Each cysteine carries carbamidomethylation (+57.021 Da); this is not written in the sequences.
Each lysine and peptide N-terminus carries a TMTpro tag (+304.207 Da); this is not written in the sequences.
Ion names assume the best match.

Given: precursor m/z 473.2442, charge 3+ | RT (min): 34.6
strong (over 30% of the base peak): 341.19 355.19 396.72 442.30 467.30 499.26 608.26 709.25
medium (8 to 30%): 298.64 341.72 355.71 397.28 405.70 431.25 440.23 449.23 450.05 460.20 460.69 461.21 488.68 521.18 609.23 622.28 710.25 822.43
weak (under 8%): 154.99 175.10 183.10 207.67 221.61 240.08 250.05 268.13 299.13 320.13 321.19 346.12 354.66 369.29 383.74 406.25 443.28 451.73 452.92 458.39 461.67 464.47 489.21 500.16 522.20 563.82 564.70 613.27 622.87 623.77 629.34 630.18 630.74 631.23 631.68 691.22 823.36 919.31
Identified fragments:
y1 175.10
b1^2 221.61
b3^2 298.64
y6^2 or b4^2 355.19
b5-H2O^2 396.72
b5^2 405.70
b6-H2O^2 440.23
b1 442.30
b1 iso1 443.28
b6^2 449.23
y3 450.05
y8^2 460.20
parent-H2O^3 467.30
y9^2 488.68
b2 499.26
b2 iso1 500.16
y4 521.18
y4 iso1 522.20
y5 608.26
y5 iso1 609.23
b9^2 622.28
y6 709.25
y6 iso1 710.25
y7 822.43
y7 iso1 823.36
y8 919.31
Top hit: HGPITSACDR
How sure: 0.99
Lower-ranked matches: none
Elemental formula: C52[13C]7H97N17[15N]2O19S
Share of listed intensity explained: 70%
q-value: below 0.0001
Protein: N-acyl-L-amino acid amidohydrolase (KY5_5016, A0A291QEX7)
Location: 197-206
Taxon: Streptomyces formicae
Precursor neutral mass: 1416.711 Da
Order not fixed by the main ion series: C8-D9

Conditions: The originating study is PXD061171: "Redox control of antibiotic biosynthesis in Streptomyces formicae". The sample was taken from Streptomyces formicae. Sample conditions: material: whole-cell biomass; medium: SFM agar; time: 5 days growth. The digest was prepared with trypsin. The fragmentation method was CID, and the measurements were made on Orbitrap Eclipse. Fragments were measured at unit resolution, so match them within 0.5 m/z.